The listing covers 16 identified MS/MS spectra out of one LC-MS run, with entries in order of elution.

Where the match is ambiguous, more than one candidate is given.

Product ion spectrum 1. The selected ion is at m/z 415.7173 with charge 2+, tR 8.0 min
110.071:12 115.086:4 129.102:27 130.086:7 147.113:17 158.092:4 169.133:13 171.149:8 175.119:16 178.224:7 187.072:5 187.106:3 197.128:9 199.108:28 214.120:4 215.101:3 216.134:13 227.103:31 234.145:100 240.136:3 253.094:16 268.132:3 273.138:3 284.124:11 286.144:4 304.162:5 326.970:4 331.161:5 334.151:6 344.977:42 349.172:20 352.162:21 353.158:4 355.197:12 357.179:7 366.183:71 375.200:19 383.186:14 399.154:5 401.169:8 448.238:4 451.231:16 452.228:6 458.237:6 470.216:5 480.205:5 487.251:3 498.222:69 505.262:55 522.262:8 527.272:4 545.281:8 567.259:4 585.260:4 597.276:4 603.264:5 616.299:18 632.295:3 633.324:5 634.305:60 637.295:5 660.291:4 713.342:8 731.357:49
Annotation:
ion	m/z
y_1 +K	147.11
y_2 +S	234.15
y_3 +D	349.17
y_4 +V	448.24
y_5 +G	505.26
y_6 +E	634.31
y_7 +P	731.36
y_7^2	366.18
b_2 +VP	197.13
y_1-H2O	129.10
y_1-NH3	130.09
y_2-H2O	216.13
y_3-H2O	331.16
y_5-H2O	487.25
y_6-H2O	616.30
y_7-H2O	713.34
y_7-H2O^2	357.18
a_2	169.13
int. EG	187.07
int. VD-CO	187.11
int. PE-CO	199.11
int. VD	215.10
int. PE	227.10
int. PEG	284.12
int. EGVD	401.17
int. PEGVD	498.22
Likeliest peptide: VPEGVDSK [0.99]

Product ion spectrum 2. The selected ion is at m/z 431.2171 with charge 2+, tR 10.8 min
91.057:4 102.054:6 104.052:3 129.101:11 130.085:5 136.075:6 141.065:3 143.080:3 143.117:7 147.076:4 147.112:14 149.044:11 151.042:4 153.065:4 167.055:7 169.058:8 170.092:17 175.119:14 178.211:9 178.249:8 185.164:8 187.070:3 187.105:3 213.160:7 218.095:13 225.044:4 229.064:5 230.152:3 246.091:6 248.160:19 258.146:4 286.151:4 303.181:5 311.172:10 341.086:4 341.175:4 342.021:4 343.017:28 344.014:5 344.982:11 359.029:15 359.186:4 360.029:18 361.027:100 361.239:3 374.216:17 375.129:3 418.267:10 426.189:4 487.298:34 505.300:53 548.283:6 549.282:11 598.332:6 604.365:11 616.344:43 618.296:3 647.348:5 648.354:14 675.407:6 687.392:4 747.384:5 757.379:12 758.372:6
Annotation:
ion	m/z
y_1 +R	175.12
y_2 +Q	303.18
y_3 +A	374.22
y_4 +I	487.30
y_5 +E	616.34
y_6 +M	747.38
b_2 +NM	246.09
b_3 +E	375.13
y_2-NH3	286.15
y_5-H2O	598.33
b_2-NH3	229.06
a_2	218.10
imm E	102.05
imm M	104.05
Likeliest peptide: NMEIAQR [0.99]

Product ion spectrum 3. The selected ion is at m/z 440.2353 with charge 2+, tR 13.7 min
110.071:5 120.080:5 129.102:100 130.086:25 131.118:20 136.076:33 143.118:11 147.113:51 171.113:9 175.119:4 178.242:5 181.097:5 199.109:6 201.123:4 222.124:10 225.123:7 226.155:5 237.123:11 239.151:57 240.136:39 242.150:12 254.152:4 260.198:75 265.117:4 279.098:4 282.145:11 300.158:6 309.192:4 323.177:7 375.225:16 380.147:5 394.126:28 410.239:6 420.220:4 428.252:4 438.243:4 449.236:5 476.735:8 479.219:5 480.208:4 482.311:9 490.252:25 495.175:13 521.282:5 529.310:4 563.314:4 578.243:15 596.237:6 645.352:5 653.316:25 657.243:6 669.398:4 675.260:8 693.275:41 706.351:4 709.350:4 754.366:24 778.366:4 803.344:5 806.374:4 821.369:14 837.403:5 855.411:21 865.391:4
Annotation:
ion	m/z
y_1 +K	147.11
y_5	449.24
y_5^2	225.12
y_7 +M(+15.99)I	709.35
b_2 +GI	171.11
y_1-H2O	129.10
y_1-NH3	130.09
y_7-CH4SO	645.35
b_3-CH4SO	254.15
a_2	143.12
Likeliest peptide: GIM(+15.99)IGTGSK [0.85]

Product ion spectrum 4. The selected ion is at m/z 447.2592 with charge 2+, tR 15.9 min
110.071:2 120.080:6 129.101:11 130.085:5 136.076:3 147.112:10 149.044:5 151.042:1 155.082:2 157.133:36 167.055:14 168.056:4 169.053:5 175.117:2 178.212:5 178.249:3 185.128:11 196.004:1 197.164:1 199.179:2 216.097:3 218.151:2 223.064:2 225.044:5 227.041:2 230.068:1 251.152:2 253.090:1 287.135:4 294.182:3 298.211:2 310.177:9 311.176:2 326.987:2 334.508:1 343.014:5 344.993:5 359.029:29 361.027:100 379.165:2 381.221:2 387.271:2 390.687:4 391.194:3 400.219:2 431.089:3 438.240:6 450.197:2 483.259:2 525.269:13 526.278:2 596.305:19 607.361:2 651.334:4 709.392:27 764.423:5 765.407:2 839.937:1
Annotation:
ion	m/z
y_1 +K	147.11
y_2 +Y	310.18
y_3 +A	381.22
y_4 +G	438.24
y_5 +S	525.27
y_6 +A	596.31
y_7 +I	709.39
b_2 +AI	185.13
b_3 +I	298.21
y_1-H2O	129.10
y_1-NH3	130.09
a_2	157.13
int. ASG	216.10
int. ASGA	287.14
int. SGAY	379.17
imm Y	136.08
Likeliest peptide: AIIASGAYK [0.99]

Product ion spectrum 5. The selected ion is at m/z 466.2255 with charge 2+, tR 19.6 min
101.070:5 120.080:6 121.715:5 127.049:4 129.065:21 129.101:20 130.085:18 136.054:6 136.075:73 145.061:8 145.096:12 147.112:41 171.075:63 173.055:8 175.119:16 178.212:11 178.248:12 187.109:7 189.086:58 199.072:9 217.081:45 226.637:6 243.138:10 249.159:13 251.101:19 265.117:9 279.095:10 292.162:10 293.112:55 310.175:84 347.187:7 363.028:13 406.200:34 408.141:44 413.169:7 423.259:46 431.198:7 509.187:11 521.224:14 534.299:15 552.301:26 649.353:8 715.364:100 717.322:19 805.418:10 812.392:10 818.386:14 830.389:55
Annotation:
ion	m/z
y_1 +K	147.11
y_2 +Y	310.18
y_3 +L	423.26
y_4 +E	552.30
y_5 +Y	715.36
y_6 +D	830.39
b_2 +TD	217.08
b_4 +YE	509.19
y_1-H2O	129.10
y_1-NH3	130.09
y_2-H2O	292.16
b_2-H2O	199.07
a_2	189.09
int. DY-CO	251.10
int. YE-CO	265.12
int. DY	279.10
int. YE	293.11
int. DYE	408.14
int. DYEL	521.22
imm Y	136.08
Likeliest peptide: TDYELYK [0.99]

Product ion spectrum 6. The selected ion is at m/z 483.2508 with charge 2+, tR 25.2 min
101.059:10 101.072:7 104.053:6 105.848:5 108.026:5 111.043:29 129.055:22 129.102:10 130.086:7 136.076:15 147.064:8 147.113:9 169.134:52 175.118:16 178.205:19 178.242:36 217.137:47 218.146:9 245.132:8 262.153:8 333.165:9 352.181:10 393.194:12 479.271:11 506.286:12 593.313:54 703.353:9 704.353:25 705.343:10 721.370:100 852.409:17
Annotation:
ion	m/z
y_1 +R	175.12
y_2 +S	262.15
y_3 +M	393.19
y_4 +L	506.29
y_5 +S	593.31
y_6 +Q	721.37
y_7 +M	852.41
b_2 +LM	245.13
b_6	704.35
y_6-H2O	703.35
y_6-H2O^2	352.18
a_2	217.14
imm Q	101.07
imm M	104.05
Likeliest peptide: LMQSLMSR [0.99]

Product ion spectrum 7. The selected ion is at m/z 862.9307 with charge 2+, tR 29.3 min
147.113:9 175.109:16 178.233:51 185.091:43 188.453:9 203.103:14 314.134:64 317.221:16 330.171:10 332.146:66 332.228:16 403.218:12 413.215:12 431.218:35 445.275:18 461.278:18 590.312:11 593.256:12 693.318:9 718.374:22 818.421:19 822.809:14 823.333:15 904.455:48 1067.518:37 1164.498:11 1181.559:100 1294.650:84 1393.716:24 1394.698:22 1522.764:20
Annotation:
ion	m/z
y_1 +K	147.11
y_3 +GK	332.23
y_4 +E	461.28
y_5 +E	590.31
y_6 +Q	718.37
y_7 +W	904.46
y_8 +Y	1067.52
y_9 +N	1181.56
y_10 +I	1294.65
y_11 +V	1393.72
y_12 +E	1522.76
b_2 +TT	203.10
b_3 +E	332.15
b_4 +V	431.22
b_2-H2O	185.09
b_3-H2O	314.13
a_2	175.11
a_4	403.22
Likeliest peptide: TTEVINYWQEEGKK [0.99]

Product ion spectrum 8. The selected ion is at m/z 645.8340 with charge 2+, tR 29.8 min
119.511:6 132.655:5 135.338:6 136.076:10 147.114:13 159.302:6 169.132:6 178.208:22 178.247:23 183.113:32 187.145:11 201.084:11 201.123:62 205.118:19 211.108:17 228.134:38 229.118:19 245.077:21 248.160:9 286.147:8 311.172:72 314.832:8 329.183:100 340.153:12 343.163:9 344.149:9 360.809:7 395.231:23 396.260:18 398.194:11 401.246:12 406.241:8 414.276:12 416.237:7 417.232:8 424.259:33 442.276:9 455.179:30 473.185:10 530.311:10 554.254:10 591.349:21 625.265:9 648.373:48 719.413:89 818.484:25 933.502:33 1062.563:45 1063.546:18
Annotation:
ion	m/z
y_1 +K	147.11
y_2 +T	248.16
y_3 +F	395.23
y_5 +PV	591.35
y_6 +G	648.37
y_7 +A	719.41
y_8 +V	818.48
y_9 +D	933.50
y_10 +E	1062.56
b_2 +EV	229.12
b_4 +ED	473.19
b_2-H2O	211.11
b_3-H2O	340.15
b_4-H2O	455.18
b_5-H2O	554.25
a_2	201.12
int. VAG	228.13
int. ED	245.08
int. DVAG	343.16
int. VED	344.15
Likeliest peptide: EVEDVAGPVFTK [0.99]

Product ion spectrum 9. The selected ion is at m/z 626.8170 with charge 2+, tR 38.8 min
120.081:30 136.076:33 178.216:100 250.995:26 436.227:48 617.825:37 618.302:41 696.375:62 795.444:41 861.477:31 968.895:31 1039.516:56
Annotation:
ion	m/z
y_4	436.23
y_6 +FI	696.38
y_7 +V	795.44
y_9 +DE	1039.52
p-NH3^2	618.30
imm F	120.08
Likeliest peptide: VNDEVFIAMSK [0.90]

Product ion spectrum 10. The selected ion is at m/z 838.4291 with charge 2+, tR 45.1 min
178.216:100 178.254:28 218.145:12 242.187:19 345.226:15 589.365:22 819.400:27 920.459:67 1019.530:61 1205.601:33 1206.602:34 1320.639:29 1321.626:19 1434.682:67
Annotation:
ion	m/z
y_3 +LGR	345.23
y_7	819.40
y_8 +T	920.46
y_9 +V	1019.53
y_10 +W	1205.60
y_11 +D	1320.64
y_12 +N	1434.68
b_2 +LK	242.19
y_10 isotope	1206.60
Likeliest peptide: LKNDWVTDDMILGR [0.99]

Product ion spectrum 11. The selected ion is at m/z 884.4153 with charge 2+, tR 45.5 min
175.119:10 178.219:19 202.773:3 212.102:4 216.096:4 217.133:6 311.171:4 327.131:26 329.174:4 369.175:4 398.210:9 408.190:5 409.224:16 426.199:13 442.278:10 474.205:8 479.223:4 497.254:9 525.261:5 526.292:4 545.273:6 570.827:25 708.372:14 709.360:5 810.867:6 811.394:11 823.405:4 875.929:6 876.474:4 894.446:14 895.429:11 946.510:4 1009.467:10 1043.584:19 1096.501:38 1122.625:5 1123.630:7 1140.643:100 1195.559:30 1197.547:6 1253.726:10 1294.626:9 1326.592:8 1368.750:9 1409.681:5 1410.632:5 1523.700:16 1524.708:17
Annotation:
ion	m/z
y_1 +R	175.12
y_3 +YA	409.22
y_6 +LAD	708.37
y_7 +D	823.41
y_8 +A	894.45
y_9 +D	1009.47
y_10 +S	1096.50
y_11 +V	1195.56
y_12 +V	1294.63
y_13 +D	1409.68
y_15 +GG	1523.70
y_16^2 +P	810.87
b_5	474.21
a_2	217.13
int. PGGD	327.13
int. PGGDV	426.20
y_15 isotope	1524.71
Likeliest peptide: FPGGDVVSDADLADYAR [0.99]

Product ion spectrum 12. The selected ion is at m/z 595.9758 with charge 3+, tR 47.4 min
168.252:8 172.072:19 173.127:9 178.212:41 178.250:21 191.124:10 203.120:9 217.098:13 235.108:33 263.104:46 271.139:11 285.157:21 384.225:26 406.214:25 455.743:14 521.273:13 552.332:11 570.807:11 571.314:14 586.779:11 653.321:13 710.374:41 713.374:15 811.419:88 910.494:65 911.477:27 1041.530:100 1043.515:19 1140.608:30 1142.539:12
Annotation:
ion	m/z
y_7	710.37
y_8 +T	811.42
y_8^2	406.21
y_9 +V	910.49
y_9^2	455.74
y_10 +M	1041.53
y_10^2	521.27
y_11 +V	1140.61
y_11^2	570.81
b_2 +FD	263.10
a_2	235.11
int. GN	172.07
int. VGN	271.14
int. GNL	285.16
int. VGNL	384.23
Likeliest peptide: FDVGNLVMVTGGHNIGR [0.90]

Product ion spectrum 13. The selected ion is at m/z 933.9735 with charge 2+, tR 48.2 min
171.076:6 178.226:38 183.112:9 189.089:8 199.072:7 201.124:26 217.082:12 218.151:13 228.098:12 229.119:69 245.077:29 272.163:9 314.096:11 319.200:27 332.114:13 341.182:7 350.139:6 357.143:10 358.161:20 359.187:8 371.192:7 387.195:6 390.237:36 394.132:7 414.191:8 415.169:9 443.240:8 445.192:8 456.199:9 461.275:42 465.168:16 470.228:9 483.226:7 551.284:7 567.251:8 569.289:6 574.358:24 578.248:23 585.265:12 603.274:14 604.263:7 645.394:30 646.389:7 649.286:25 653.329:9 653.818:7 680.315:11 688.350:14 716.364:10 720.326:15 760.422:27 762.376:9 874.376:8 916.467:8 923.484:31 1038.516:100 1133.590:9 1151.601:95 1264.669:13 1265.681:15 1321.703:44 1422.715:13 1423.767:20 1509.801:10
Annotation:
ion	m/z
y_2 +AK	218.15
y_3 +T	319.20
y_4 +A	390.24
y_5 +A	461.28
y_6 +L	574.36
y_7 +A	645.39
y_8 +D	760.42
y_9 +Y	923.48
y_10 +D	1038.52
y_11 +I	1151.60
y_12 +L	1264.67
y_13 +G	1321.70
y_15 +ST	1509.80
b_2 +LD	229.12
b_3 +E	358.16
b_4 +S	445.19
b_6 +TG	603.27
y_11-H2O	1133.59
a_2	201.12
int. ST-H2O	171.08
int. ST	189.09
int. ES-H2O	199.07
int. ES	217.08
int. DE	245.08
int. TGL	272.16
int. YDA	350.14
int. DALA	371.19
y_12 isotope	1265.68
Likeliest peptide: LDESTGLIDYDALAATAK [0.99]

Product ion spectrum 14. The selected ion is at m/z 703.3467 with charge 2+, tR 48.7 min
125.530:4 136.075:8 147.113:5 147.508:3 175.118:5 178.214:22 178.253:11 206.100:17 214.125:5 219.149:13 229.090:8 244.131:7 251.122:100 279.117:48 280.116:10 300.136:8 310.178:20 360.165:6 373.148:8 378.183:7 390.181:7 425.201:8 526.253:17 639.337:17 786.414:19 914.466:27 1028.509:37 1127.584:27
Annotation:
ion	m/z
y_1 +K	147.11
y_2 +Y	310.18
y_3 +D	425.20
y_4 +T	526.25
y_5 +L	639.34
y_6 +F	786.41
y_8 +GA	914.47
y_9 +N	1028.51
y_10 +V	1127.58
b_2 +MF	279.12
b_3 +V	378.18
a_2	251.12
int. NGAF	390.18
imm Y	136.08
Likeliest peptide: MFVNGAFLTDYK [0.99]

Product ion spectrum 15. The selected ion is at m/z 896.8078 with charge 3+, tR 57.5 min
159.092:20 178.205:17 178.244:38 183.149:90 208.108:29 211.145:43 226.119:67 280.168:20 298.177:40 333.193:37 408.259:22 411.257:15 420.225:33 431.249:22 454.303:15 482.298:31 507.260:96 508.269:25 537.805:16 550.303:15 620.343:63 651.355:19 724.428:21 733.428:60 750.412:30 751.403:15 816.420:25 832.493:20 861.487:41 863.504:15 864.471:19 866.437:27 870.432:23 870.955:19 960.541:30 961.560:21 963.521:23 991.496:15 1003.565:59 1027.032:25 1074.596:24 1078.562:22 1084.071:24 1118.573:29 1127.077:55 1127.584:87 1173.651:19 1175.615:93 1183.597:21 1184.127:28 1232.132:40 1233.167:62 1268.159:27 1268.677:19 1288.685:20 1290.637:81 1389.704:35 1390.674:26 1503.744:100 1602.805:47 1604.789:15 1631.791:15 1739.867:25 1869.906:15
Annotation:
ion	m/z
y_2 +WK	333.19
y_3 +S	420.23
y_4 +S	507.26
y_5 +L	620.34
y_6 +L	733.43
y_7 +V	832.49
y_9 +GN	1003.57
y_10 +D	1118.57
y_11 +G	1175.62
y_12 +D	1290.64
y_13 +V	1389.70
y_14 +N	1503.74
y_15 +V	1602.81
y_16 +H	1739.87
y_16^2	870.43
y_18^2 +LE	991.50
y_19^2 +A	1027.03
y_21^2 +SL	1127.08
y_23^2 +PL	1232.13
b_3 +GPA	226.12
b_3-H2O	208.11
int. PL-CO	183.15
int. PL	211.15
int. PLS-H2O	280.17
int. PLS	298.18
int. PLSLA	482.30
imm W	159.09
y_21^2 isotope	1127.58
Likeliest peptide: GPAPLSLALEHVNVDGDGNVLLSSWK [0.99]

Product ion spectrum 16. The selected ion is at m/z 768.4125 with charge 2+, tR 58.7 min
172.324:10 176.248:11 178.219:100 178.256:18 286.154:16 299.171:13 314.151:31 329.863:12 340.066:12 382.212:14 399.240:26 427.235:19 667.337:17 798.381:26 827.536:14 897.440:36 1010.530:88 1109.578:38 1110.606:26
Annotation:
ion	m/z
y_5	667.34
y_6 +M	798.38
y_7 +V	897.44
y_8 +L	1010.53
b_5	314.15
b_6 +L	427.24
a_5	286.15
a_6	399.24
Likeliest peptide: GAGGALVLVMYDELK [0.90]

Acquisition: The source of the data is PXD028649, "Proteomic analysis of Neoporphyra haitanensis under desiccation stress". The sample was sourced from Pyropia haitanensis. The study asks how the intertidal red alga Neoporphyra haitanensis responds at the protein level to desiccation and rehydration cycling. Thalli were air-dried to set relative water contents and then rehydrated. These runs compare fully hydrated thalli with thalli dried to 5% relative water content, using label-free proteomics. Digestion: trypsin. Instrument: Orbitrap Fusion Lumos; fragmentation: HCD.